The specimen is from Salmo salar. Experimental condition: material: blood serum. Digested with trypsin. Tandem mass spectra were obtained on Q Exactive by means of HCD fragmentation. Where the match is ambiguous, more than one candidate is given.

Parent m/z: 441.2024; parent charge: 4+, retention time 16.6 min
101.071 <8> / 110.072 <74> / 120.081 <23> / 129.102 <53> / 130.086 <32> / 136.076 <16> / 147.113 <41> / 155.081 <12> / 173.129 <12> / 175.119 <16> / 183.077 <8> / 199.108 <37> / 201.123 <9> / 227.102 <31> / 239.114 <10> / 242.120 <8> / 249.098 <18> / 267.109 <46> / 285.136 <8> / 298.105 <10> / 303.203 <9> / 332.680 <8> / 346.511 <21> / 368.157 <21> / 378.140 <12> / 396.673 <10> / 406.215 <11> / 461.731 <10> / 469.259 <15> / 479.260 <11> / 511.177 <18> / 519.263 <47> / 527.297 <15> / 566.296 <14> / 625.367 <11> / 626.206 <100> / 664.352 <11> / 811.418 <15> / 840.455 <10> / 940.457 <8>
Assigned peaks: y(1) 147.113, y(3) 303.203, y(5) 527.297, y(6) 664.352, y(6) 2+ 332.680, y(7) 811.418, y(7) 2+ 406.215, y(8) 940.457, y(9) 2+ 519.263, y(9) 3+ 346.511, b(2) 267.109, b(4) 511.177, b(5) 626.206, y(1)-H2O 129.102, y(1)-NH3 130.086, y(8)-H2O 2+ 461.731, b(2)-H2O 249.098, b(3)-H2O 378.140, a(2) 239.114, a(3) 368.157, internal-PE-CO 199.108, internal-PE 227.102, internal-FH 285.136, immonium H 110.072, immonium F 120.081
Sequences that fit:
1. HEEDDVPEFHSHGVK (confidence 0.99)
PTMs: none | Calculated monoisotopic mass: 1760.7754 Da | Bond coverage: 10 of 14 | Source protein: Fibrinogen alpha chain (LOC106578169, A0A1S3N9Y0) | Position in protein: 469-483 | Protein's organism: Salmo salar | Neutral mass: 1760.780 Da | Residues the ladder does not order: H1-E2, E3-D4, S11-H12, G13-V14